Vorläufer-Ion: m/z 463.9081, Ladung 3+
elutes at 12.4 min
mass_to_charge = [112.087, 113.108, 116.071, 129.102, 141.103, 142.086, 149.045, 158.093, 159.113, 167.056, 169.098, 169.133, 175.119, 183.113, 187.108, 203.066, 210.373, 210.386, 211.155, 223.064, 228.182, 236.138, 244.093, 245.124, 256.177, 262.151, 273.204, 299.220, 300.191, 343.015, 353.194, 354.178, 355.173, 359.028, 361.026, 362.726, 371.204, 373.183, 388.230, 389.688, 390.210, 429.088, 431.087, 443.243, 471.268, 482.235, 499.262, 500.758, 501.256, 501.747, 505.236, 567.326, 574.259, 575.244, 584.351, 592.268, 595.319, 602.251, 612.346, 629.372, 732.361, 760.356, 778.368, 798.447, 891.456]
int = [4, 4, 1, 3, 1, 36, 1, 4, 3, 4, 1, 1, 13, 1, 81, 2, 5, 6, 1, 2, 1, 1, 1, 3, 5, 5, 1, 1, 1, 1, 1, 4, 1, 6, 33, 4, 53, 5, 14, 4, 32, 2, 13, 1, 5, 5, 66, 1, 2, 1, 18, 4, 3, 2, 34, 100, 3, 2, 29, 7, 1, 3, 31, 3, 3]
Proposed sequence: RVDQLK(+58.01)SDQSR
How sure: more likely than not, 75%
Other candidates: none in contention
Neutral mass: 1388.702 Da
Ion assignments: 112.087 Imm-R-NH3, 158.093 y1-NH3+, 175.119 y1+, 203.066 int SD, 228.182 a2+, 244.093 int DQ, 245.124 y2-NH3+, 256.177 b2+, 262.151 y2+, 300.191 int LK(+58.01), 353.194 b3-H2O+, 354.178 b3-NH3+, 371.204 b3+, 373.183 y3-NH3+, 389.688 y6++, 390.210 y3+, 443.243 b7++, 471.268 a4+, 482.235 b4-NH3+, 499.262 b4+, 500.758 b8++, 501.256 y8-H2O++, 501.747 y8-NH3++, 505.236 y4+, 574.259 y5-H2O+, 575.244 y5-NH3+, 584.351 a5+, 592.268 y5+, 595.319 b5-NH3+, 612.346 b5+, 760.356 y6-H2O+, 778.368 y6+, 798.447 b6+, 891.456 y7+

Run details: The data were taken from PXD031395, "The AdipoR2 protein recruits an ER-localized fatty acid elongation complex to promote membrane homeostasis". Species in the dataset: Caenorhabditis elegans and Homo sapiens. The sample: strain: HEK293; material: cells; genotype: HA::AdipoR2 stable expression; extract: anti-HA immunoprecipitate; method: Q Exactive HF, HCD. Digestion protease: trypsin. Fragmentation was carried out by HCD.